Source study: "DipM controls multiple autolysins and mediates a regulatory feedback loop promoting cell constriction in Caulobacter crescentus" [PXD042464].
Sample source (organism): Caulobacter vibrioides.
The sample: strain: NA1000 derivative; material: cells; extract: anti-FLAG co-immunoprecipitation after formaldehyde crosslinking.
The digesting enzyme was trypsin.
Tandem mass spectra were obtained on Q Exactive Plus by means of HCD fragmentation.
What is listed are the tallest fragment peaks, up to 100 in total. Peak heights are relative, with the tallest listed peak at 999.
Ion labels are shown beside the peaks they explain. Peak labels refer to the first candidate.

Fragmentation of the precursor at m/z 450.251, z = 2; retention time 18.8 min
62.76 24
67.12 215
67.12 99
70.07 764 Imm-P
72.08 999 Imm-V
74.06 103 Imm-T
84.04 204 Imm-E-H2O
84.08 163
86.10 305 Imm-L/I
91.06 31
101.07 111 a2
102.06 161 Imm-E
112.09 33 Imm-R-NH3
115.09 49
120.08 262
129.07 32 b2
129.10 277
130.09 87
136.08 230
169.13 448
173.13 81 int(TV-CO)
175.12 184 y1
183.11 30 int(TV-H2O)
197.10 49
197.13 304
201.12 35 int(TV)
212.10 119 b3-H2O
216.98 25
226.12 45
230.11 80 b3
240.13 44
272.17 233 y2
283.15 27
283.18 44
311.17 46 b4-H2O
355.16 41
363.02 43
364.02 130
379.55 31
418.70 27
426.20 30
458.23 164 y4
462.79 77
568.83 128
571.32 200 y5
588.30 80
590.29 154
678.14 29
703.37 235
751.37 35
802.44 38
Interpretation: GATVLGEPR (99%)
Formula: C38H66N12O13 | Calculated mass: 898.4872 Da | Share of listed intensity explained: 53% | Backbone bonds with an ion: 6 of 8 | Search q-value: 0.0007 | Measured neutral mass: 898.487 Da | Order not fixed by the main ion series: G1-A2, G6-E7